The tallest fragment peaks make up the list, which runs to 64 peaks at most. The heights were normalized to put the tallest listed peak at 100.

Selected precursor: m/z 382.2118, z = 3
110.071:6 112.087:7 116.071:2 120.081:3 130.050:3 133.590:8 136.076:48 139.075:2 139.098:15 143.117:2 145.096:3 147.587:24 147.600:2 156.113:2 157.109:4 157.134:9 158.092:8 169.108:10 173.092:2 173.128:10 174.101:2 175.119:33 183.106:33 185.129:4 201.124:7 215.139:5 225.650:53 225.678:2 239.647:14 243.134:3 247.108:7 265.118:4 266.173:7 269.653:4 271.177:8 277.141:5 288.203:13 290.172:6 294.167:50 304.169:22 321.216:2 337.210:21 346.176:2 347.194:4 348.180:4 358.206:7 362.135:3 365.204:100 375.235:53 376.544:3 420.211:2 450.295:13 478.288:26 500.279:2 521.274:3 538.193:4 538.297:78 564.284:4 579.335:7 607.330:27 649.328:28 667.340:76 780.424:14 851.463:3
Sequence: RHALEYSLR
Confidence: 99%
Alternatives: nothing close
Precursor mass error: -1.2 ppm; Share of listed intensity explained: 85%; Bonds covered: 7 of 8; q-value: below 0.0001; Protein: Limbic system-associated membrane protein (Lsamp, Q8BLK3); Species: Mus musculus; Stretches of unproven order: R1-H2
Fragment ions: 110.071 [immonium H]; 112.087 [immonium R-NH3]; 136.076 [immonium Y]; 139.075 [b(2)-NH3^2+]; 147.587 [b(2)^2+]; 157.109 [y(1)-H2O]; 157.134 [internal-AL-CO]; 158.092 [y(1)-NH3]; 173.128 [internal-SL-CO]; 174.101 [b(3)-H2O^2+]; 175.119 [y(1)]; 183.106 [b(3)^2+]; 185.129 [internal-AL]; 201.124 [internal-SL]; 215.139 [internal-LE-CO]; 239.647 [b(4)^2+]; 243.134 [internal-LE]; 266.173 [a(2)]; 269.653 [y(4)^2+]; 271.177 [y(2)-NH3]; 277.141 [b(2)-NH3]; 288.203 [y(2)]; 294.167 [b(2)]; 304.169 [b(5)^2+]; 337.210 [a(3)]; 347.194 [b(3)-H2O]; 348.180 [b(3)-NH3]; 358.206 [y(3)-NH3]; 365.204 [b(3)]; 375.235 [y(3)]; 420.211 [b(7)-H2O^2+]; 450.295 [a(4)]; 478.288 [b(4)]; 521.274 [y(4)-NH3]; 538.297 [y(4)]; 579.335 [a(5)]; 607.330 [b(5)]; 649.328 [y(5)-H2O]; 667.340 [y(5)]; 780.424 [y(6)]; 851.463 [y(7)]

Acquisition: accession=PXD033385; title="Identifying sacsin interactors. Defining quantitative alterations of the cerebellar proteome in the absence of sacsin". Species in the dataset: Homo sapiens and Mus musculus. The protease here was trypsin. Fragmentation type: HCD.